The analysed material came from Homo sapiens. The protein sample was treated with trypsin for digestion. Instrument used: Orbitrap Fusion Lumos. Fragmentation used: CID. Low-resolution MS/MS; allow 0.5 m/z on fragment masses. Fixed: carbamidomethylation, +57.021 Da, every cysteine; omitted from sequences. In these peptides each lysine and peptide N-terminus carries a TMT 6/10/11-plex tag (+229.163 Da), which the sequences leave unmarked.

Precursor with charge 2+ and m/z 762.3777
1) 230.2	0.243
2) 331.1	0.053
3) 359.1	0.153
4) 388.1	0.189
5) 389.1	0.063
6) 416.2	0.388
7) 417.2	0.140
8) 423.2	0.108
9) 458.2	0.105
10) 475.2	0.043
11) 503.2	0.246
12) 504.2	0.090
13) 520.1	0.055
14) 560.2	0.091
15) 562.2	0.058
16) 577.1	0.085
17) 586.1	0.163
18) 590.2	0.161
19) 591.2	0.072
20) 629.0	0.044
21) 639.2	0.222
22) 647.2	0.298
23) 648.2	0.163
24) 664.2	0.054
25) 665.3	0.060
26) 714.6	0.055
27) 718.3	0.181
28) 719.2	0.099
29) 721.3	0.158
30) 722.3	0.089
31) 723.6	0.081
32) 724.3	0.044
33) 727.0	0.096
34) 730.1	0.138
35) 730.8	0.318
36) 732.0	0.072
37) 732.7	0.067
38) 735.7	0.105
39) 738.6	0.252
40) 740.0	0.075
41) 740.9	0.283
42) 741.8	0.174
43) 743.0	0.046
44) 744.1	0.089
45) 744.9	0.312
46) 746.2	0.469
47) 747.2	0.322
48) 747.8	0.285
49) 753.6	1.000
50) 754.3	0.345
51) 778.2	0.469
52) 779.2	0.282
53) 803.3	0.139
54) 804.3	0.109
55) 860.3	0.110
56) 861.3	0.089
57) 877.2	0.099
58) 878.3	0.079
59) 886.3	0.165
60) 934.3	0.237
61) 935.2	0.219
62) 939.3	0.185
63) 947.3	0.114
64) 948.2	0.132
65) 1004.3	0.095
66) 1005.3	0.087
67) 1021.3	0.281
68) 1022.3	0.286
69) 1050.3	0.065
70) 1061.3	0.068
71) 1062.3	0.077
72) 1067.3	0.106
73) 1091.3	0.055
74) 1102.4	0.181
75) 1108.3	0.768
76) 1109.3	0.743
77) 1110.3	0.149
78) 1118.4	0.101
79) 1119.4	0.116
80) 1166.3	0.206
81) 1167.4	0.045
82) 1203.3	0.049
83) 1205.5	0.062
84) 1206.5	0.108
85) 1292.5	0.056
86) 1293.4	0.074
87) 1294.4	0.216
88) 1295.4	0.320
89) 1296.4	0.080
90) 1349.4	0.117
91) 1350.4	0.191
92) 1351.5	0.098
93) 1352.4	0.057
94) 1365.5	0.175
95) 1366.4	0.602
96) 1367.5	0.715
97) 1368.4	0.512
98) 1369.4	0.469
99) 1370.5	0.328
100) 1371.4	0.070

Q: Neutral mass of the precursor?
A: It comes to 1522.741 Da, via (m/z − 1.00728) × 2.

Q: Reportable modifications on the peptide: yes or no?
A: Modifications to report: none.

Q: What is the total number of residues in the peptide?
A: The peptide is 15 residues long.

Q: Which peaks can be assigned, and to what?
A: y6 = 520.1; y7 +G = 577.1; y8 +S = 664.2; y9 +G = 721.3; y10 +G = 778.2; y11 +V = 877.2; y12 +G = 934.3; y13 +S = 1021.3; y14 +S = 1108.3; b1 +W = 416.2; b2 +S = 503.2; b3 +S = 590.2; b4 +G = 647.2; b5 +V = 746.2; b6 +G = 803.3; b7 +G = 860.3; b8 +S = 947.3; b10 +GG = 1061.3; b11 +G = 1118.4; b12 +S = 1205.5; b13 +S = 1292.5; b14 +G = 1349.4; y14-NH3 = 1091.3; a1 = 388.1; a2 = 475.2; a3 = 562.2; a5 = 718.3; b9 or y13-NH3 = 1004.3; precursor-H2O++ = 753.6; precursor-NH3++ = 754.3; b1 iso1 = 417.2; b2 iso1 = 504.2; b3 iso1 = 591.2; b4 iso1 = 648.2; y9 iso1 = 722.3; y10 iso1 = 779.2

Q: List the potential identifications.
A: WSSGVGGSGGGSSGR
Certainty: secure

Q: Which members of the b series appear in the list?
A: b1, b2, b3, b4, b5, b6, b7, b8, b10, b11, b12, b13 and b14.